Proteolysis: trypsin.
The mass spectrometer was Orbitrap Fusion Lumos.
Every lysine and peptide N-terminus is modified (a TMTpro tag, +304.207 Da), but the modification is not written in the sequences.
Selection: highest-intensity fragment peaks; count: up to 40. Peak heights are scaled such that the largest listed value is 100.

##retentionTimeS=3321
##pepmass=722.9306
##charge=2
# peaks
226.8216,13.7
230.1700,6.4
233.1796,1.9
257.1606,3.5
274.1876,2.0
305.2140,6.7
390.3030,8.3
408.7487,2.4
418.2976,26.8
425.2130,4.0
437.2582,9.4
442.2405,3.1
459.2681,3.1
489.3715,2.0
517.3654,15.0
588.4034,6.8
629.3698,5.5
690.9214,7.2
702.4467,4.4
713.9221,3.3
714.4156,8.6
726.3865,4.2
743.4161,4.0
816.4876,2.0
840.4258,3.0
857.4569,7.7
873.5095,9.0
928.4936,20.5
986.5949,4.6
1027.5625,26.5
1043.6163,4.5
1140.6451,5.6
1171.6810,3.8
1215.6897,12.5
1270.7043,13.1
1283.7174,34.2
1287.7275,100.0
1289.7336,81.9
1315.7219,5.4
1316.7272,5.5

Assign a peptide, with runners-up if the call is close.
LVANNGLGQVR
Posterior probability: 0.99

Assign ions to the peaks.
y2-NH3 (257.1606), y2 (274.1876), intact tag (305.2140), a1 (390.3030), b1 (418.2976), y4-NH3 (442.2405), y4 (459.2681), a2 (489.3715), b2 (517.3654), b3 (588.4034), y6 (629.3698), b4 (702.4467), p-H2O^2 (713.9221), p-NH3^2 (714.4156), y7-NH3 (726.3865), y7 (743.4161), b5 (816.4876), y8-NH3 (840.4258), y8 (857.4569), b6 (873.5095), y9 (928.4936), b7 (986.5949), y10 (1027.5625), b8 (1043.6163), b9 (1171.6810)

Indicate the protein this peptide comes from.
Uncharacterized protein (Bd3702, Q6MH56), residues 424 to 434.